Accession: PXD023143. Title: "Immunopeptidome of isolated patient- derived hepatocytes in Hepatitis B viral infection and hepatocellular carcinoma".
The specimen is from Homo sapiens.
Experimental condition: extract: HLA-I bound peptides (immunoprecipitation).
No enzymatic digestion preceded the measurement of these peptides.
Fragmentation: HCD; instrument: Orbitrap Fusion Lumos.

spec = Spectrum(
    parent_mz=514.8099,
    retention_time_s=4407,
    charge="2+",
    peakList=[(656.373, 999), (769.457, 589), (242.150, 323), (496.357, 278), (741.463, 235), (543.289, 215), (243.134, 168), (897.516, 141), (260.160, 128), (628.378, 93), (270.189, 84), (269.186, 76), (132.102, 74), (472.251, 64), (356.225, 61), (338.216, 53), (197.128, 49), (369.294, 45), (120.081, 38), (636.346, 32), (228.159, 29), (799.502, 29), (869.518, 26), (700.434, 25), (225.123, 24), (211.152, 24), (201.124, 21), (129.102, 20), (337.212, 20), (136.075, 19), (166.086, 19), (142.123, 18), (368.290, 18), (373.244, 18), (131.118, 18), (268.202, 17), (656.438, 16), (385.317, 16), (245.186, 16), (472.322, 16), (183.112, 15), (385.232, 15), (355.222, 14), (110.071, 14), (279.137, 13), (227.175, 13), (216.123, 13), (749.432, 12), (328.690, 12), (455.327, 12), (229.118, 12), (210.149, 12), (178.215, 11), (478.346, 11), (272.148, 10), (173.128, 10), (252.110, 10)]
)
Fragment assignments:
132.102 y1
260.160 y2
373.244 y3
270.189 b2
472.251 b4
543.289 b5
272.148 b5^2
656.373 b6
328.690 b6^2
769.457 b7
385.232 b7^2
897.516 b8
242.150 y2-H2O
243.134 y2-NH3
628.378 a6
741.463 a7
869.518 a8
173.128 int(IS-CO)
183.112 int(IS-H2O)
201.124 int(IS)
227.175 int(LL)
Suggested sequence: RISDALLQL (near certain)
Mods: none; Mass error: +2.6 ppm; Intensity explained: 75%; Cleavages seen: 6 of 8; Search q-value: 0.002; Protein: Inverted formin-2 (INF2, Q27J81); Position in protein: 91-99; Species: Homo sapiens; Measured neutral mass: 1027.605 Da; Order not fixed by the main ion series: R1-I2, S3-D4